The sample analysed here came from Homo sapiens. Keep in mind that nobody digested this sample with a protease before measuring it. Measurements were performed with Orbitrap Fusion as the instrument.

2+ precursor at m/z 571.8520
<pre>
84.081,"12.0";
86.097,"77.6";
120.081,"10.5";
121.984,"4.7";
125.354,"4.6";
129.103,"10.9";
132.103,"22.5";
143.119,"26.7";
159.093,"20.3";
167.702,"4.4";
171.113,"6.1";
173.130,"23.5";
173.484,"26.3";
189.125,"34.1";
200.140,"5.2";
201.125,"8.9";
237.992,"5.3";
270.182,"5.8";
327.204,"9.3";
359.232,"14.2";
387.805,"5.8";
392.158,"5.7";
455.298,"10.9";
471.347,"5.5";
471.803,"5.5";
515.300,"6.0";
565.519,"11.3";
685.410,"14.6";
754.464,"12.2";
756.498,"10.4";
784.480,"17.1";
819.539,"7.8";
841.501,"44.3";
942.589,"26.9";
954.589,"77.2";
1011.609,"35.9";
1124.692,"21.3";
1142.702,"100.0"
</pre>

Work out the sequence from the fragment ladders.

The precursor is at m/z 571.8520, its charge is 2+, and its neutral mass is 1141.689 Da.

For the y series, read from the C-terminus and start from water plus a proton (19.018):
y1 132.103: +113.085 = L/I
y2 189.125: +57.022 = G
y4 359.232: +170.107 = perhaps A + V, or G + L/I (order unknown)
y ion 756.498: +397.266 = an unread stretch
y ion 942.589: +186.091 = W
From the last y ion to the intact peptide (MH+): 200.11 = perhaps L/I + S, or T + V (order unknown)

Take a proton (1.007) as the start and read the b series from the N-terminus:
b2 201.125: +200.118 = perhaps L/I + S, or T + V (order unknown)
b4 515.300: +314.175 = perhaps K + W (order unknown)
b6 685.410: +170.110 = perhaps A + V, or G + L/I (order unknown)
b7 784.480: +99.070 = V
b8 841.501: +57.021 = G
b9 954.589: +113.088 = L/I
b10 1011.609: +57.020 = G
Final b -> MH+ less water: 113.08 = L/I

b 515.300 plus y 756.498 differs from the neutral mass plus two protons by 128.09 = K

So far the sequence reads [gap 200.118]WK[gap 170.110]VGLGL, with masses in place of the unread parts. Read L as L or I.

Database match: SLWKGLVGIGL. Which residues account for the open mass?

- SL: calculated 200.116, observed 200.118
- GL: calculated 170.106, observed 170.110
Peptide mass: 1141.686 Da (calculated).

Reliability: 0.99
Labelled peaks:
132.103 y1+
189.125 y2+
359.232 y4+
756.498 y8+
942.589 y9+
201.125 b2+
515.300 b4+
685.410 b6+
784.480 b7+
841.501 b8+
954.589 b9+
1011.609 b10+
171.113 y2-H2O+
173.130 a2+
1142.702 prec+
270.182 internal GLV
327.204 internal GLVG
84.081 imm(K-NH3)
86.097 imm(L/I)
159.093 imm(W)